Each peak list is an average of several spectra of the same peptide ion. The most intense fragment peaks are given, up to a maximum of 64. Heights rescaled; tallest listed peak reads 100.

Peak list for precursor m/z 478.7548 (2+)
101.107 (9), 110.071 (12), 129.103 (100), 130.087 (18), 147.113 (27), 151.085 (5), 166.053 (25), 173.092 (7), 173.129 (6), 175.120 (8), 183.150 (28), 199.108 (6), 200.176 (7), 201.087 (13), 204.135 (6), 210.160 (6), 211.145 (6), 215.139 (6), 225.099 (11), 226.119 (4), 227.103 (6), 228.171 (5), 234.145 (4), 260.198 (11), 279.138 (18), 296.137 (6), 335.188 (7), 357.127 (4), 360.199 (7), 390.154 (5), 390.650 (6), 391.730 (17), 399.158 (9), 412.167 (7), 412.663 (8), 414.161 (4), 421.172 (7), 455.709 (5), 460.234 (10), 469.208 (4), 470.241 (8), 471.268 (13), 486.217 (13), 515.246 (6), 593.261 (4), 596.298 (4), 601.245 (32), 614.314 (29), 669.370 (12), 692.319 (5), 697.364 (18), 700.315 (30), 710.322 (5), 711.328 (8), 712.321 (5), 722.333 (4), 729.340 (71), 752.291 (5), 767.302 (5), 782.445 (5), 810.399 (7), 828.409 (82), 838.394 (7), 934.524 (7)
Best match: KVDVTGTSK plus a sodium ion in place of a proton (+21.982 Da), site not determined 99%
Taxon: Escherichia coli
Labelled peaks:
129.103	y(1)-H2O
828.409	y(8)
729.340	y(7)
147.113	y(1)
130.087	y(1)-NH3
101.107	a(1)
711.328	y(7)-H2O
470.241	p-NH3++
810.399	b(8)
200.176	a(2)
210.160	b(2)-H2O
211.145	b(2)-NH3
712.321	y(7)-H2O isotope
228.171	b(2)
234.145	y(2)

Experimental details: Sample: Escherichia coli. The method of fragmentation was HCD.